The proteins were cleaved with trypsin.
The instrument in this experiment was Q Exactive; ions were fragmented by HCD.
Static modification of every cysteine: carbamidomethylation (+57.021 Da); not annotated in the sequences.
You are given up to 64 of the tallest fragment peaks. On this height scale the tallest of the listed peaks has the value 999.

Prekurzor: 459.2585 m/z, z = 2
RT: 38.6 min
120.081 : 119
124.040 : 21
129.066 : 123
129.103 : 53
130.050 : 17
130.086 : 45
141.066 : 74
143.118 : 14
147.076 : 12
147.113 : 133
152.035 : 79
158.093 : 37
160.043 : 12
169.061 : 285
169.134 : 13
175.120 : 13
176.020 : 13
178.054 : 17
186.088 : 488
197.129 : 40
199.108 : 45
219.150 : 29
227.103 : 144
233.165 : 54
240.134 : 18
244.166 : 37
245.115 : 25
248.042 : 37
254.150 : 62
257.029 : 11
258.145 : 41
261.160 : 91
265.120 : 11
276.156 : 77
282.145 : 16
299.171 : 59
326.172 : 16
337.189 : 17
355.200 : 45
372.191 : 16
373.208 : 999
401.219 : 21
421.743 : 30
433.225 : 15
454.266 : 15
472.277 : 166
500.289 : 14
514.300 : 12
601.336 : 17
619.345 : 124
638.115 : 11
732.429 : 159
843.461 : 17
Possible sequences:
* GQLFVPEK, probability 99%
Share of listed intensity explained: 82%
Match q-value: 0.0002
Measured neutral mass: 916.502 Da
Stretches of unproven order: G1-Q2
Matched peaks: 120.081 Imm-F | 129.103 y(1)-H2O+ | 130.086 y(1)-NH3+ | 147.113 y(1)+ | 158.093 a(2)+ | 169.061 b(2)-NH3+ | 169.134 internal-VP-CO | 186.088 b(2)+ | 197.129 internal-VP | 199.108 internal-PE-CO | 227.103 internal-PE | 233.165 internal-LF-CO | 258.145 y(2)-H2O+ | 261.160 internal-LF | 276.156 y(2)+ | 282.145 b(3)-NH3+ | 299.171 b(3)+ | 326.172 internal-VPE | 355.200 y(3)-H2O+ | 373.208 y(3)+ | 421.743 y(7)-H2O++ | 454.266 y(4)-H2O+ | 472.277 y(4)+ | 601.336 y(5)-H2O+ | 619.345 y(5)+ | 732.429 y(6)+ | 843.461 y(7)-NH3+